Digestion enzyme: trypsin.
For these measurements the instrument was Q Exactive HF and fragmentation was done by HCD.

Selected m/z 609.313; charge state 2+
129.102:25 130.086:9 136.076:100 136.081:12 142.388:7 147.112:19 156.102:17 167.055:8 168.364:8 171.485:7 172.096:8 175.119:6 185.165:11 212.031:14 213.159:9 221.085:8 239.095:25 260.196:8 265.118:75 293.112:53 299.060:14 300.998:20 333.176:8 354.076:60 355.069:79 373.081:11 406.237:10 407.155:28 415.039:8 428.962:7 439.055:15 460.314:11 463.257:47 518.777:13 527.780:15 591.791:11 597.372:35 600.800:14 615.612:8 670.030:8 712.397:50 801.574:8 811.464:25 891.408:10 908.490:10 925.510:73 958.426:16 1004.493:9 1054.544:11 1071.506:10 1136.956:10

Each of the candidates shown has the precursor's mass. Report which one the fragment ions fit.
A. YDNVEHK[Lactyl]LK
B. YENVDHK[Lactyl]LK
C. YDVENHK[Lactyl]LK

Option: B; peptide: YENVDHK[Lactyl]LK.

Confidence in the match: 90%
Annotation: {"y1-H2O": 129.102, "y1-NH3": 130.086, "immonium Y": 136.076, "y1": 147.112, "y2": 260.196, "a2": 265.118, "b2": 293.112, "y6²⁺": 406.237, "b3": 407.155, "y3": 460.314, "y7²⁺": 463.257, "y8-H2O²⁺": 518.777, "y8²⁺": 527.780, "y4": 597.372, "prec-NH3²⁺": 600.800, "y5": 712.397, "y6": 811.464, "y7-NH3": 908.490, "y7": 925.510, "b7": 958.426, "y8": 1054.544, "b8": 1071.506}